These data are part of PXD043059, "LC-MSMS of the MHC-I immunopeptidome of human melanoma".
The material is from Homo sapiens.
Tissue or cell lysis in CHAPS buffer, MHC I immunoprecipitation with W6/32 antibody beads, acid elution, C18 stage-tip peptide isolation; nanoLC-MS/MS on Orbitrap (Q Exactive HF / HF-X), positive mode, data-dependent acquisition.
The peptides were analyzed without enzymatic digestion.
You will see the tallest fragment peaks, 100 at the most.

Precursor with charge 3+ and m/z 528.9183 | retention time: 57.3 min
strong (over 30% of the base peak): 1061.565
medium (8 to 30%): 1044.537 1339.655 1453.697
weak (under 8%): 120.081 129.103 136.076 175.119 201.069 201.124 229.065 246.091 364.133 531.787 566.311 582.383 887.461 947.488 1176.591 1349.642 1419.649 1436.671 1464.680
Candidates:
1) MNYDPNQRPFFR: secure, 99%
Modifications: none
Calculated mass: 1583.7303 Da
Protein match: Tyrosine-protein kinase JAK1 (JAK1, P23458)
Position in protein: 828-839
Taxon: Homo sapiens
Observed mass: 1583.733 Da
Stretches of unproven order: P5-R8, P9-F11
Marked peaks: 1061.565 = y8, 1453.697 = y11, 1339.655 = y10, 1044.537 = y8-NH3, 1436.671 = y11-NH3, 1176.591 = y9, 175.119 = y1, 566.311 = y4, 246.091 = b2, 136.076 = Imm-Y, 120.081 = Imm-F, 229.065 = b2-NH3, 947.488 = y7-NH3